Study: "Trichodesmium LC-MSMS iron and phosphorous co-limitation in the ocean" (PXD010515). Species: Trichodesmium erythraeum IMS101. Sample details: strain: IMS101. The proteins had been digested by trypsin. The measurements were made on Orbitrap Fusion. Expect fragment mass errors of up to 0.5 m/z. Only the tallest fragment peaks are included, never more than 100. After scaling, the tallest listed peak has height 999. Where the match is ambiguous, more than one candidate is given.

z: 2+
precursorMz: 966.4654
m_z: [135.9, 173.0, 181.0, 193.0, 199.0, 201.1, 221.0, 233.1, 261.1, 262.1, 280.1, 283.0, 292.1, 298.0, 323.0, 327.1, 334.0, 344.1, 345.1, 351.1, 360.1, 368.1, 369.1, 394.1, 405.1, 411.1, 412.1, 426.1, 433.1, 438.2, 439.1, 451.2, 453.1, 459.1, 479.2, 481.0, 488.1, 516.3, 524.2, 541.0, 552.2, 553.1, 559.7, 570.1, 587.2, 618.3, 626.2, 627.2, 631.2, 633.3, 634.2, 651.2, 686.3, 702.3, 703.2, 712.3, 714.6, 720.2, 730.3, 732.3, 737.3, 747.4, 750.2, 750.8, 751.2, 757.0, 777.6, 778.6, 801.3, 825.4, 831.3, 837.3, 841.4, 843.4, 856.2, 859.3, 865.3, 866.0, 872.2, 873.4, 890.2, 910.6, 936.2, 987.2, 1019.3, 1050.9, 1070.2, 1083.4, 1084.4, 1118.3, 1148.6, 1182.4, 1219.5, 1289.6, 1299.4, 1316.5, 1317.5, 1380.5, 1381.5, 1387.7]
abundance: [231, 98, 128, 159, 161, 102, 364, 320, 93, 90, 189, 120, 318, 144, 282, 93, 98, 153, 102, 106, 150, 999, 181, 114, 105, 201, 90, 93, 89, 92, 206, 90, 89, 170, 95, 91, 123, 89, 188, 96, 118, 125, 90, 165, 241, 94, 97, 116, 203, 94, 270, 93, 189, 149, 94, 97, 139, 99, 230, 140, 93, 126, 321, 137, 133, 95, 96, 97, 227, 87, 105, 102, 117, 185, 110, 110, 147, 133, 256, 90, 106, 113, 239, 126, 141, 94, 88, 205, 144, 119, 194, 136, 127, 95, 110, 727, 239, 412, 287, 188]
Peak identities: immonium Y at 135.9, a2 at 193.0, b2 at 221.0, b3 at 368.1, b3 M+1 at 369.1, a4 at 453.1, b4 at 481.0, a5 at 524.2, b5 at 552.2, b6-18 at 631.2, y5 at 651.2, b7-18 at 732.3, y6 at 750.2, b8-18 at 831.3, y7 at 865.3, y8 at 936.2, y9 at 1083.4, y9 M+1 at 1084.4, y10 at 1182.4, y12 at 1380.5, y12 M+1 at 1381.5
Peptide: GYFIAPTVFADVQDNM[Oxidation]K
ID confidence: 0.99
PTMs: oxidation on M16 | Chemical formula: C88H130N20O27S | Monoisotopic mass: 1930.9135 Da | Intensity explained: 30% | Backbone bonds with an ion: 10 of 16 | From protein: Aldehyde dehydrogenase (Acceptor) (Tery_2599, Q111M9) | Position in protein: 373-389 | Measured neutral mass: 1930.916 Da | Order not shown by the fragments: G1-Y2, P6-T7, Q13-K17